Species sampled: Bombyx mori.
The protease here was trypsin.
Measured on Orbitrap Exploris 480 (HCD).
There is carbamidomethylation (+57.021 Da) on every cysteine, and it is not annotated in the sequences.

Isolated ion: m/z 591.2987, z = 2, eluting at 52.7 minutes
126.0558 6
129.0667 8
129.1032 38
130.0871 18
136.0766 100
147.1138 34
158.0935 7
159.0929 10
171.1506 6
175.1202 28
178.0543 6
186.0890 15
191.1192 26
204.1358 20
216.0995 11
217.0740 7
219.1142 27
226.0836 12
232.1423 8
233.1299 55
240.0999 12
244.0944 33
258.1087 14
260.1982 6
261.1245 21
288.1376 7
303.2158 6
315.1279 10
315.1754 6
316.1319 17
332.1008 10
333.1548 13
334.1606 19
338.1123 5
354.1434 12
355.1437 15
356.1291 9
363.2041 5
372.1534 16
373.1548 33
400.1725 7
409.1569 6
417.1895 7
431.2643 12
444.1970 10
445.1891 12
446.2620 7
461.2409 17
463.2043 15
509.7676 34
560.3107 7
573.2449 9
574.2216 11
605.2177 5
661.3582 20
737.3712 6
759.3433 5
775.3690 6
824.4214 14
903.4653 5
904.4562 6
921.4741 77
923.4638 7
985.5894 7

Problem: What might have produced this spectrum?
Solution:
1. YPPYTEGNLK (99%)

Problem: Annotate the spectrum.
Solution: 136.0766 (Y immonium), 921.4741 (y8), 233.1299 (a2), 129.1032 (y1-18), 147.1138 (y1), 509.7676 (y9^2), 261.1245 (b2), 661.3582 (y6), 130.0871 (y1-17), 461.2409 (y8^2), 824.4214 (y7), 431.2643 (y4), 560.3107 (y5), 904.4562 (y8-17), 260.1982 (y2), 903.4653 (y8-18)

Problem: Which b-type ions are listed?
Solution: b2.

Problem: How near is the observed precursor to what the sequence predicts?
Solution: Expected m/z 591.2955; deviation +5.4 ppm.

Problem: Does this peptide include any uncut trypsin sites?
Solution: The peptide contains none.